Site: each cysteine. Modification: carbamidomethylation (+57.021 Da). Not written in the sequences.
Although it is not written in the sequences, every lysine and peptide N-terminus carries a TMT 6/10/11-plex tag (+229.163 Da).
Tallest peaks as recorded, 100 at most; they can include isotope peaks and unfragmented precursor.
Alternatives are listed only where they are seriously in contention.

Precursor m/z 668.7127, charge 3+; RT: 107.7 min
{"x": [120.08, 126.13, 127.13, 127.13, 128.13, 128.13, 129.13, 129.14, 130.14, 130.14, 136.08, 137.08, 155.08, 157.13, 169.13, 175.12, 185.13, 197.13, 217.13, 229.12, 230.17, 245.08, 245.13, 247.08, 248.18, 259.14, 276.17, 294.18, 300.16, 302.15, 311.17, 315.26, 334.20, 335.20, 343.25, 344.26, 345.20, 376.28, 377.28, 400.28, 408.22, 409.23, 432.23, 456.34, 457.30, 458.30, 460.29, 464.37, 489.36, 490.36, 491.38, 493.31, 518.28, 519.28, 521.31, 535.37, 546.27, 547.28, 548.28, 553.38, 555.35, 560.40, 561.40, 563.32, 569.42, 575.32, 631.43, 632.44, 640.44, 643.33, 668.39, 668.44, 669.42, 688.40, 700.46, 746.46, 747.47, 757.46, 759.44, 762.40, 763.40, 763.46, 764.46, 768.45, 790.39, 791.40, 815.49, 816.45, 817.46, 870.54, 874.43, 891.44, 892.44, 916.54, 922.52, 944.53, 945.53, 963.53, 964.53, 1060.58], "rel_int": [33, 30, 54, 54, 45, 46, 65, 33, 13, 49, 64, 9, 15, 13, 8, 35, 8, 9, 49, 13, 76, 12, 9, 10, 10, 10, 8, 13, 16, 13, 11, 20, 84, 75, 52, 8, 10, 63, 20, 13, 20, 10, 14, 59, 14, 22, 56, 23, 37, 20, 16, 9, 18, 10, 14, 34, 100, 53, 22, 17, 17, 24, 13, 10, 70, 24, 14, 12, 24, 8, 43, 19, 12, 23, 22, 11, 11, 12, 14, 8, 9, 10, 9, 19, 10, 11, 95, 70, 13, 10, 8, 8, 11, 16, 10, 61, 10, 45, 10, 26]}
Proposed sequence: LLLMDEPFGALDALTR (prob. 0.90)
Precursor error: +9.9 ppm | Matched intensity: 49% | Protein: MalK-like protein (cynD, O05347) | Residues: 182-197 | Species: Synechococcus elongatus | Measured neutral mass: 2003.116 Da | Order not shown by the fragments: A13-L14
Annotation: 120.08 imm. F, 126.13 reporter ion, 127.13 reporter ion, 127.13 reporter ion, 128.13 reporter ion, 128.13 reporter ion, 129.13 reporter ion, 129.14 reporter ion, 130.14 reporter ion, 130.14 reporter ion, 175.12 y1+, 230.17 intact tag, 259.14 y2-NH3+, 276.17 y2+, 300.16 int(ALD), 302.15 int(PFG), 315.26 a1+, 343.25 b1+, 344.26 b1+ isotope, 456.34 b2+, 460.29 y4+, 569.42 b3+, 575.32 y5+, 688.40 y6+, 700.46 b4+, 759.44 y7+, 815.49 b5+, 816.45 y8+, 817.46 y8+ isotope, 916.54 a6+, 944.53 b6+, 945.53 b6+ isotope, 963.53 y9+, 964.53 y9+ isotope, 1060.58 y10+

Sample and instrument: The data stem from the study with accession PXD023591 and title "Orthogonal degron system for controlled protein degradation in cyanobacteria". The material is from Synechococcus elongatus PCC 7942 = FACHB-805. Sample conditions: strain: PCC 7942; method: TMT labelling, nanoLC-MS/MS Q Exactive HF-X, HCD DDA; mixed conditions: uninduced, 2 h induced, 4 h induced degron system (3 replicates each). Proteins were proteolysed with trypsin.